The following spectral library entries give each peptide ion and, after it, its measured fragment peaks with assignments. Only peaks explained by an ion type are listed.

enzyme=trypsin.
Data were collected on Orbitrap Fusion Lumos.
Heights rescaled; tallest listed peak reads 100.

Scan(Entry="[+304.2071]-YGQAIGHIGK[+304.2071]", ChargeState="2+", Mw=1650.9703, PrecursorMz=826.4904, peaks={305.2137: (21, "cleaved tag"), 440.2824: (12, "a(1)"), 451.3182: (23, "y(1)"), 468.2766: (33, "b(1)"), 508.3398: (100, "y(2)"), 525.2994: (13, "b(2)"), 621.4236: (46, "y(3)"), 653.3571: (31, "b(3)"), 696.3998: (12, "a(4)"), 724.3931: (41, "b(4)"), 758.4821: (23, "y(4)"), 815.5023: (57, "y(5)"), 817.9833: (15, "prec-NH3²⁺"), 837.4748: (39, "b(5)"), 894.5004: (22, "b(6)"), 928.5899: (16, "y(6)"), 999.6249: (15, "y(7)"), 1003.5614: (13, "a(7)"), 1031.5612: (31, "b(7)"), 1144.6458: (19, "b(8)"), 1184.7021: (9, "y(9)")})
How sure: 0.99